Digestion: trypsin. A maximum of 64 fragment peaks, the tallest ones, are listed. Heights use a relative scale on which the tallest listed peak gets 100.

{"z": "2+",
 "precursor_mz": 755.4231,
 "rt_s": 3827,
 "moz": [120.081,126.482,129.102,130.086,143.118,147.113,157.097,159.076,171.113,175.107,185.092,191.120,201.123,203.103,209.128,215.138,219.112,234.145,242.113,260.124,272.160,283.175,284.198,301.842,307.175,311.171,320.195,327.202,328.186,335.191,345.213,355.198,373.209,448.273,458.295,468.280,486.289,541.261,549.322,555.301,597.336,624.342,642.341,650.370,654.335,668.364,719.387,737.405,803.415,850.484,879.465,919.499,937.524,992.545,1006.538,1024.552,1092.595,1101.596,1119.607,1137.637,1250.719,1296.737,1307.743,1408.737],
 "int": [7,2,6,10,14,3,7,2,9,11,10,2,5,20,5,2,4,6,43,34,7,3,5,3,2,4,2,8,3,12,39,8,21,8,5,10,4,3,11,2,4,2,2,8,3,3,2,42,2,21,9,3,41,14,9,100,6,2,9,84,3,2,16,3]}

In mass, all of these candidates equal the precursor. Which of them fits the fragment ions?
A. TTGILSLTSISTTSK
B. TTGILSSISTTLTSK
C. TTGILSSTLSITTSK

B. Matched b and y ions: 12 for A, 17 for B and 14 for C.

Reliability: 99%
Ions assigned:
129.102: y1-H2O
130.086: y1-NH3
143.118: internal GI-CO
147.113: y1
159.076: internal TG
171.113: internal GI
175.107: a2
185.092: b2-H2O
201.123: internal LS
203.103: b2
215.138: internal TL
234.145: y2
242.113: b3-H2O
260.124: b3
272.160: internal TGI
284.198: internal GIL
335.191: y3
345.213: a4
355.198: b4-H2O
373.209: b4
448.273: y4
458.295: a5
468.280: b5-H2O
486.289: b5
549.322: y5
642.341: b7-H2O
650.370: y6
719.387: y7-H2O
737.405: y7
850.484: y8
919.499: y9-H2O
937.524: y9
1006.538: y10-H2O
1024.552: y10
1137.637: y11
1250.719: y12
1307.743: y13